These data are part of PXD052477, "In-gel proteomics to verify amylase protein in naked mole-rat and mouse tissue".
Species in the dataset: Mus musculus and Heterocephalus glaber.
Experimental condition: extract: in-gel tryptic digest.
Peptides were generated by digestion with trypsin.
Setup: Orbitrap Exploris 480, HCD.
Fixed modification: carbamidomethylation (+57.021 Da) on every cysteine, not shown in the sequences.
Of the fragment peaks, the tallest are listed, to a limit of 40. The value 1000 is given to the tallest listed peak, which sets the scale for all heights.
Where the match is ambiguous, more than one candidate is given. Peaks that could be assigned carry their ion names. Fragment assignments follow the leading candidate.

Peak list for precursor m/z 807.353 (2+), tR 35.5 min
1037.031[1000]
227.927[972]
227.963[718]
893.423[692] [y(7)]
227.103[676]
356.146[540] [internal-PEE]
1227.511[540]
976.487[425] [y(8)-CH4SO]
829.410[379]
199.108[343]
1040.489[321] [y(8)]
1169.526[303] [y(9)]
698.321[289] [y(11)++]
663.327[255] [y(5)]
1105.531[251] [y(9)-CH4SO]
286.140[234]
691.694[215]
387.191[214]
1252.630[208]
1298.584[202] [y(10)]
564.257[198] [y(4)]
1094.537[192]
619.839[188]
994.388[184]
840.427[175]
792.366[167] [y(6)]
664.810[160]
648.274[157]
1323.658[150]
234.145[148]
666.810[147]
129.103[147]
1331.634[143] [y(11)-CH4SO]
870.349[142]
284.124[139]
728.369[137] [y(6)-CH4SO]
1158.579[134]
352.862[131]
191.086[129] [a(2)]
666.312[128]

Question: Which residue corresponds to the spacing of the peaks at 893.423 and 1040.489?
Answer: The match is phenylalanine (F): gap 147.066, residue mass 147.068.

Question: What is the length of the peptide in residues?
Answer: 13 amino acid residues.

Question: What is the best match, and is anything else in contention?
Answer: MSPEEFTEVM(ox)NQR, confident, 99%